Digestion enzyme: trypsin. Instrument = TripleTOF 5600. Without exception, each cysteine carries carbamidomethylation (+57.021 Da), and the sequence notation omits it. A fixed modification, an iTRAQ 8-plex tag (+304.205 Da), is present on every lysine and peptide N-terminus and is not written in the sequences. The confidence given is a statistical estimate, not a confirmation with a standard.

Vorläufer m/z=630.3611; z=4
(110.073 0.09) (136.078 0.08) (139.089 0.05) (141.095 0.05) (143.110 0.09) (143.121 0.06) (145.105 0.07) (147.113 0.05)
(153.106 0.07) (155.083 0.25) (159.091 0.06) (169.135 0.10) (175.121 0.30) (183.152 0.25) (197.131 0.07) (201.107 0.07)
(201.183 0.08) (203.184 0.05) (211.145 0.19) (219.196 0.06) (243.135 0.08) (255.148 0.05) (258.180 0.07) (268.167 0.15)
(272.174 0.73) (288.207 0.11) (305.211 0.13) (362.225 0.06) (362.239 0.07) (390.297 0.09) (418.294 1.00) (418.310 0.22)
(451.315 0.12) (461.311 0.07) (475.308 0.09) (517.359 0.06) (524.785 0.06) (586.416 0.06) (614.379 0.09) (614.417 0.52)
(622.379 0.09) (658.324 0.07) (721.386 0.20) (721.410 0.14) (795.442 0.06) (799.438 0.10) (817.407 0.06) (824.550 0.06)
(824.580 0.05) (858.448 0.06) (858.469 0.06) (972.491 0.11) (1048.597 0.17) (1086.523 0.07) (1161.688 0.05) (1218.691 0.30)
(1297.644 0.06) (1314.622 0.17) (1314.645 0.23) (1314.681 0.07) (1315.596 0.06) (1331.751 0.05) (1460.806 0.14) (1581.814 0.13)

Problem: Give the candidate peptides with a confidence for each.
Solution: IPVPILPGLPMNNHGNYIVR, very strong

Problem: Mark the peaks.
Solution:
- y1, 175.121
- y6, 721.410
- y7, 858.448
- y8, 972.491
- y9, 1086.523
- y11, 1314.645
- y14, 1581.814
- b1, 418.294
- b3, 614.417
- b5, 824.550
- a1, 390.297
- a3, 586.416
- internal LPG, 268.167
- immonium H, 110.073
- immonium Y, 136.078
- whole tag, 305.211

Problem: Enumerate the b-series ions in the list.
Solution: b1, b3 and b5.

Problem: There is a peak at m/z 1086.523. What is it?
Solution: m/z 1086.523 is identified as y9, representing the last 9 residues (NNHGNYIVR), charge 1+.

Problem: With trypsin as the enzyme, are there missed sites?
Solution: Zero.